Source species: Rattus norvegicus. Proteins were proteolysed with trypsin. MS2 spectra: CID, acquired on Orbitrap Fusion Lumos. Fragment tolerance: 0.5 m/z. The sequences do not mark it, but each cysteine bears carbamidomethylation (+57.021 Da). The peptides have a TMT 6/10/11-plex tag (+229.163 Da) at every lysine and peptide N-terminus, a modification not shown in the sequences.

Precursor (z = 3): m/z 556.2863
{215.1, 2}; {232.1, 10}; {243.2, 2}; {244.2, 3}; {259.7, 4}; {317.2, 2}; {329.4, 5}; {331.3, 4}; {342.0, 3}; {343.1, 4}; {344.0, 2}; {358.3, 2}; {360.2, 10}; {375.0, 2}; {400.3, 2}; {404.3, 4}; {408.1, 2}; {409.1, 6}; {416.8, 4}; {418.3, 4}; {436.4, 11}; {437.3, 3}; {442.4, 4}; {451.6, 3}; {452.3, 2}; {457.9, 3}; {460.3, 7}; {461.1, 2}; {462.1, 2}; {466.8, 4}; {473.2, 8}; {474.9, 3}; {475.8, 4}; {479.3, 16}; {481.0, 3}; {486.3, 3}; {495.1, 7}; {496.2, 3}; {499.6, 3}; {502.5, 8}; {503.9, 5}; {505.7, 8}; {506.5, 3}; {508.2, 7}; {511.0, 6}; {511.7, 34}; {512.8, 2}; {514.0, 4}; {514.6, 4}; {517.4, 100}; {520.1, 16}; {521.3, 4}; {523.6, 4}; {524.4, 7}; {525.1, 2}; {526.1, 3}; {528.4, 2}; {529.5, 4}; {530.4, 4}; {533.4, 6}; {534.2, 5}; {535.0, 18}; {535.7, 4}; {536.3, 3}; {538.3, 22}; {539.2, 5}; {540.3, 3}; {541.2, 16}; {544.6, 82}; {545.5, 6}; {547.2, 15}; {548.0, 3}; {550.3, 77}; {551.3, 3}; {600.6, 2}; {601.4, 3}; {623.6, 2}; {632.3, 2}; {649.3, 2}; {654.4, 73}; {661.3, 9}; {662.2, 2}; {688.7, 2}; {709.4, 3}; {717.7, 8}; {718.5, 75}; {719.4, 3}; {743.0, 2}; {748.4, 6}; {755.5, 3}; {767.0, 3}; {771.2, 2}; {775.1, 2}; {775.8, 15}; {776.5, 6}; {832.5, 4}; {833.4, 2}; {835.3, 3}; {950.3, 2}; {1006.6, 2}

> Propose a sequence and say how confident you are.
1. SSPCSSDKQNV (99%)

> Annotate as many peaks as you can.
- 550.3: p-H2O³⁺
- 718.5: b9²⁺
- 654.4: b8²⁺
- 775.8: b10²⁺
- 232.1: y2
- 360.2: y3
- 661.3: b4
- 717.7: y4
- 473.2: a3
- 748.4: b5
- 832.5: y5
- 404.3: b2
- 835.3: b6
- 1006.6: y7
- 833.4: y5 M+1
- 662.2: b4 M+1